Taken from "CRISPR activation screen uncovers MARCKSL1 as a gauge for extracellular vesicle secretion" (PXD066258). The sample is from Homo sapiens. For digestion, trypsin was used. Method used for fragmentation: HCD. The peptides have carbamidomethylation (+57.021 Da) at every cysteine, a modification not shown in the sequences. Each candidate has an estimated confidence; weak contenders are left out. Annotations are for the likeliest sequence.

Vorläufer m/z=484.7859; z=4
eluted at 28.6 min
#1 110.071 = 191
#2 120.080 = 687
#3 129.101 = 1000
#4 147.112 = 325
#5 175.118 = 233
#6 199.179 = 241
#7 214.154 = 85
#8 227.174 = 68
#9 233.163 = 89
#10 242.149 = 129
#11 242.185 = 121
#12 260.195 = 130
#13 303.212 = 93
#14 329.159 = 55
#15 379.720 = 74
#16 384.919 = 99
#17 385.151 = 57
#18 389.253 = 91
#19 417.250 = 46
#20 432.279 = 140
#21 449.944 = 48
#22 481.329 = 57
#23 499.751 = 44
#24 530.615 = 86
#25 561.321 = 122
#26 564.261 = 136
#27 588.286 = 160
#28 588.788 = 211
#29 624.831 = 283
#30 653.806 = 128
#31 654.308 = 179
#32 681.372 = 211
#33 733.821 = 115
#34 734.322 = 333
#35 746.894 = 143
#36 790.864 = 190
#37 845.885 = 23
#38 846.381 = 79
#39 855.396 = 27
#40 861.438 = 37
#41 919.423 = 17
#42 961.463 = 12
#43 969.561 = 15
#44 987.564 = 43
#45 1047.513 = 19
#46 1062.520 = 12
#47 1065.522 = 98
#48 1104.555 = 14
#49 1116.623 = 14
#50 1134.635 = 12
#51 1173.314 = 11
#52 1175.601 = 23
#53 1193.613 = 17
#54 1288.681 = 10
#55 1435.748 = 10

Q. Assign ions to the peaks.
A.
  147.112 y1
  260.195 y2
  432.279 y4
  561.321 y5
  1065.522 y9
  1193.613 y10
  242.185 b2
  389.253 b3
  129.101 y1-H2O
  1047.513 y9-H2O
  1175.601 y10-H2O
  120.080 imm. F

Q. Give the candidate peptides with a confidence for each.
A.
#1 IKFIIKKPEMFETAIK (99%)

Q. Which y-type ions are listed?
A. y1, y2, y4, y5, y9 and y10.

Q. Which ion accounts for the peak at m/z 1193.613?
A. The signal at m/z 1193.613 is annotated y10: the last 10 residues (KPEMFETAIK), charge 1+.

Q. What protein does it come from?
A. General transcription factor II-I (GTF2I, P78347), residues 801 to 816.

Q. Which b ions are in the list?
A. b2 and b3.